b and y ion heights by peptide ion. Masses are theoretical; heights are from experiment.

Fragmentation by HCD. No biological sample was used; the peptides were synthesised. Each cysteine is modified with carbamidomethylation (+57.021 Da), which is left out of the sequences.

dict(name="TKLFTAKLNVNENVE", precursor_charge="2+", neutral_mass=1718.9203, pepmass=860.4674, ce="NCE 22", peaks={148.060: (38, "y1+"), 230.150: (189, "b2+"), 247.129: (44, "y2+"), 343.234: (88, "b3+"), 361.172: (52, "y3+"), 490.214: (26, "y4+"), 490.302: (80, "b4+"), 591.350: (44, "b5+"), 604.257: (89, "y5+"), 662.387: (79, "b6+"), 680.385: (95, "b12++"), 703.326: (27, "y6+"), 737.407: (470, "b13++"), 745.896: (16, "y13++"), 786.941: (1000, "b14++"), 790.482: (74, "b7+"), 817.369: (42, "y7+"), 903.566: (74, "b8+"), 930.453: (31, "y8+"), 1017.609: (43, "b9+"), 1058.548: (50, "y9+"), 1116.678: (144, "b10+"), 1129.585: (49, "y10+"), 1359.763: (75, "b12+"), 1377.701: (83, "y12+"), 1490.785: (83, "y13+")})

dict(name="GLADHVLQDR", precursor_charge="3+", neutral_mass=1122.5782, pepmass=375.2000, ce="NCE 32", peaks={171.113: (128, "b2+"), 175.119: (693, "y1+"), 242.150: (41, "b3+"), 290.146: (95, "y2+"), 357.177: (17, "b4+"), 384.212: (426, "y6++"), 418.204: (235, "y3+"), 441.725: (107, "y7++"), 477.244: (185, "y8++"), 494.236: (13, "b5+"), 531.289: (1000, "y4+"), 593.304: (20, "b6+"), 630.357: (691, "y5+"), 767.416: (67, "y6+"), 882.443: (15, "y7+")})

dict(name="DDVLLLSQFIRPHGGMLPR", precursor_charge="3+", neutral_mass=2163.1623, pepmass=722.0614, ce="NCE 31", peaks={175.119: (41, "y1+"), 231.061: (86, "b2+"), 330.130: (546, "b3+"), 443.214: (325, "b4+"), 510.780: (115, "y9++"), 556.298: (162, "b5+"), 567.322: (121, "y10++"), 640.856: (118, "y11++"), 669.382: (63, "b6+"), 704.885: (201, "y12++"), 748.401: (1000, "y13++"), 796.433: (40, "b14++"), 804.943: (972, "y14++"), 861.485: (844, "y15++"), 864.451: (80, "y8+"), 918.027: (377, "y16++"), 967.561: (57, "y17++"), 1495.795: (42, "y13+")})

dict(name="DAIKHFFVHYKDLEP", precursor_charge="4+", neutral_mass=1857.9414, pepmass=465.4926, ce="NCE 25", peaks={116.071: (1000, "y1+"), 187.071: (67, "b2+"), 283.158: (13, "b5++"), 300.155: (23, "b3+"), 365.863: (19, "b9+++"), 430.227: (95, "b7++"), 432.220: (18, "y10+++"), 479.761: (19, "b8++"), 501.258: (45, "b12+++"), 538.952: (264, "b13+++"), 548.290: (118, "b9++"), 558.300: (31, "y13+++"), 565.309: (20, "b5+"), 574.293: (20, "y9++"), 581.967: (419, "b14+++"), 581.979: (419, "y14+++"), 601.319: (17, "y5+"), 629.822: (65, "b10++"), 693.870: (41, "b11++"), 712.378: (19, "b6+"), 716.356: (13, "y11++"), 751.383: (77, "b12++"), 859.446: (14, "b7+"), 958.515: (29, "b8+")})

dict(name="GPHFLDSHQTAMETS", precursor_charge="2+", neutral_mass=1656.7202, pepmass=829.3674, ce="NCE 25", peaks={207.098: (93, "y2+"), 292.140: (83, "b3+"), 336.140: (80, "y3+"), 439.209: (69, "b4+"), 467.181: (73, "y4+"), 538.218: (20, "y5+"), 552.293: (84, "b5+"), 560.762: (54, "b10++"), 596.281: (280, "b11++"), 639.265: (22, "y6+"), 661.801: (319, "b12++"), 667.320: (83, "b6+"), 726.322: (1000, "b13++"), 752.330: (353, "y13++"), 754.352: (64, "b7+"), 767.324: (46, "y7+"), 776.846: (731, "b14++"), 891.411: (58, "b8+"), 991.415: (60, "y9+"), 1019.469: (97, "b9+"), 1106.442: (61, "y10+"), 1120.517: (86, "b10+"), 1191.554: (125, "b11+"), 1219.526: (74, "y11+"), 1322.595: (102, "b12+"), 1366.594: (59, "y12+"), 1451.637: (45, "b13+"), 1503.653: (14, "y13+")})

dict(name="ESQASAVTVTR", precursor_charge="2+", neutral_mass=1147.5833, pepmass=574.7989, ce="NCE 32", peaks={175.119: (72, "y1+"), 217.082: (29, "b2+"), 276.167: (95, "y2+"), 288.179: (5, "y5++"), 345.140: (80, "b3+"), 367.214: (3, "y7++"), 375.235: (97, "y3+"), 416.178: (38, "b4+"), 466.762: (5, "y9++"), 476.283: (494, "y4+"), 503.210: (12, "b5+"), 575.351: (480, "y5+"), 646.388: (483, "y6+"), 733.420: (1000, "y7+"), 804.457: (702, "y8+"), 932.516: (102, "y9+"), 1019.548: (14, "y10+")})

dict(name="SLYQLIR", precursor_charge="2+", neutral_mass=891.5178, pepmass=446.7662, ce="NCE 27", peaks={175.119: (79, "y1+"), 201.123: (234, "b2+"), 265.176: (6, "y4++"), 288.203: (80, "y2+"), 346.708: (160, "y5++"), 364.187: (21, "b3+"), 401.287: (251, "y3+"), 403.250: (13, "y6++"), 492.245: (10, "b4+"), 529.346: (372, "y4+"), 605.329: (8, "b5+"), 692.409: (1000, "y5+"), 718.413: (1, "b6+"), 805.493: (11, "y6+")})

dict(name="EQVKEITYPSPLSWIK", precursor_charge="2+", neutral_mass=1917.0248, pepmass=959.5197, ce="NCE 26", peaks={147.113: (75, "y1+"), 258.108: (338, "b2+"), 260.197: (101, "y2+"), 357.177: (208, "b3+"), 446.276: (68, "y3+"), 596.324: (114, "y10++"), 614.314: (287, "b5+"), 727.398: (371, "b6+"), 743.445: (218, "y6+"), 781.435: (324, "y13++"), 828.446: (212, "b7+"), 830.969: (227, "y14++"), 927.530: (1000, "y8+"), 991.509: (372, "b8+"), 1090.593: (413, "y9+"), 1191.641: (577, "y10+"), 1304.725: (267, "y11+"), 1433.767: (351, "y12+"), 1561.862: (83, "y13+")})

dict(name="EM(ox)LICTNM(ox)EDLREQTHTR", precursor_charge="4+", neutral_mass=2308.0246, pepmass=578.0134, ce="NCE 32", peaks={175.119: (61, "y1+"), 207.116: (8, "y3++"), 276.167: (17, "y2+"), 277.085: (89, "b2+"), 347.525: (17, "y8+++"), 390.169: (75, "b3+"), 413.226: (27, "y3+"), 464.241: (26, "y7++"), 477.893: (15, "y11+++"), 503.253: (35, "b4+"), 514.273: (28, "y4+"), 515.907: (11, "y12+++"), 520.783: (338, "y8++"), 549.590: (27, "y13+++"), 578.297: (1000, "y9++"), 602.933: (134, "y14+++"), 640.628: (22, "y15+++"), 642.332: (18, "y5+"), 642.818: (179, "y10++"), 678.323: (12, "y16+++"), 716.336: (156, "y11++"), 773.357: (159, "y12++"), 823.881: (117, "y13++"), 903.897: (93, "y14++"), 960.439: (13, "y15++"), 1040.560: (9, "y8+")})

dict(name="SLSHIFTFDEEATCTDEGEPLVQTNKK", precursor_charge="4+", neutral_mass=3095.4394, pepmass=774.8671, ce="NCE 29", peaks={147.113: (193, "y1+"), 201.123: (311, "b2+"), 275.208: (55, "y2+"), 309.682: (40, "y5++"), 359.216: (72, "y6++"), 389.251: (55, "y3+"), 425.214: (297, "b4+"), 464.285: (707, "y8++"), 490.298: (222, "y4+"), 524.759: (161, "b9++"), 538.298: (492, "b5+"), 540.263: (132, "y14+++"), 557.317: (119, "y10++"), 573.945: (88, "y15+++"), 589.280: (315, "b10++"), 618.357: (439, "y5+"), 621.838: (173, "y11++"), 653.801: (177, "b11++"), 679.352: (313, "y12++"), 685.367: (386, "b6+"), 689.320: (107, "b12++"), 717.425: (289, "y6+"), 729.875: (811, "y13++"), 739.844: (84, "b13++"), 786.414: (394, "b7+"), 809.891: (889, "y14++"), 860.415: (1000, "y15++"), 895.933: (597, "y16++"), 927.562: (862, "y8+"), 933.483: (234, "b8+"), 960.454: (293, "y17++"), 1024.976: (84, "y18++"), 1048.510: (421, "b9+"), 1113.626: (207, "y10+"), 1177.552: (316, "b10+"), 1242.669: (90, "y11+"), 1306.595: (162, "b11+"), 1357.696: (124, "y12+"), 1377.632: (109, "b12+"), 1458.743: (72, "y13+")})

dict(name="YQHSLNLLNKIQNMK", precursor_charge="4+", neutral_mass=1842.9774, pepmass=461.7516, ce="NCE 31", peaks={147.113: (411, "y1+"), 258.614: (37, "b4++"), 278.153: (135, "y2+"), 317.173: (25, "y5++"), 367.886: (20, "y9+++"), 372.177: (151, "b6++"), 381.221: (252, "y6++"), 392.196: (222, "y3+"), 428.719: (59, "b7++"), 429.188: (272, "b3+"), 438.242: (1000, "y7++"), 494.784: (849, "y8++"), 516.220: (327, "b4+"), 518.292: (89, "y13+++"), 520.255: (500, "y4+"), 551.326: (401, "y9++"), 608.348: (330, "y10++"), 629.304: (197, "b5+"), 633.339: (817, "y5+"), 664.890: (28, "y11++"), 708.406: (117, "y12++"), 743.347: (390, "b6+"), 761.434: (290, "y6+"), 856.431: (170, "b7+"), 875.477: (417, "y7+"), 988.561: (114, "y8+")})

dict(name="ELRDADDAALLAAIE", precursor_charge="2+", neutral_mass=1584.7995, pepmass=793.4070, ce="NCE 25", peaks={148.060: (61, "y1+"), 243.134: (13, "b2+"), 261.145: (214, "y2+"), 332.182: (46, "y3+"), 399.235: (7, "b3+"), 403.219: (53, "y4+"), 443.699: (8, "b8++"), 479.217: (98, "b9++"), 516.303: (31, "y5+"), 535.759: (471, "b10++"), 585.299: (6, "b5+"), 592.301: (761, "b11++"), 627.820: (1000, "b12++"), 629.387: (9, "y6+"), 663.338: (337, "b13++"), 700.326: (11, "b6+"), 719.880: (26, "b14++"), 815.353: (16, "b7+"), 886.390: (19, "b8+"), 957.427: (143, "b9+"), 1070.511: (233, "b10+"), 1183.595: (112, "b11+"), 1254.632: (103, "b12+"), 1325.670: (207, "b13+"), 1438.754: (5, "b14+")})